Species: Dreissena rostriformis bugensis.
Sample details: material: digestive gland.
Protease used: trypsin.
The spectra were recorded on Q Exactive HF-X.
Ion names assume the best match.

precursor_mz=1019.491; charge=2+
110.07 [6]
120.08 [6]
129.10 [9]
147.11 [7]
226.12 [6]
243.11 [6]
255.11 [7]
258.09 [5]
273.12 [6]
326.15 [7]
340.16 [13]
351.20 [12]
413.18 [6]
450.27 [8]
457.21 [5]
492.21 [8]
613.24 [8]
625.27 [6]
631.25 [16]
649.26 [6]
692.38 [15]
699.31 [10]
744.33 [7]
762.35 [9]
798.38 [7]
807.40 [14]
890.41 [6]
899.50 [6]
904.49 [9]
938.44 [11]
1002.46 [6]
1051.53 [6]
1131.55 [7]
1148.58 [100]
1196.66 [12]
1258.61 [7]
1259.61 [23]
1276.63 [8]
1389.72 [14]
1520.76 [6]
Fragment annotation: 1148.58 (y10); 1259.61 (y11-NH3); 631.25 (b8-H2O); 692.38 (y6); 807.40 (y7); 1389.72 (y12); 351.20 (y3); 938.44 (y8); 699.31 (int. PLMDNQ); 129.10 (y1-H2O); 762.35 (b9); 1276.63 (y11); 450.27 (y4); 255.11 (b4-H2O); 744.33 (b9-H2O); 1258.61 (y11-H2O); 326.15 (b5-H2O); 147.11 (y1); 1131.55 (y10-NH3); 649.26 (b8); 273.12 (b4); 413.18 (b6-H2O); 120.08 (imm(F)); 1520.76 (y13); 1051.53 (y9); 226.12 (int. QP); 890.41 (b10); 243.11 (int. NQ); 457.21 (int. DNQV)
ID: AGGSASSMLQPLMDNQVGFK (prob. 99%)
Matched intensity: 80%; Cleavages seen: 12 of 19; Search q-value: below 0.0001; Protein match: Proteasome subunit beta (DPMN_080736, A0A9D3YVR2); Location: 157-176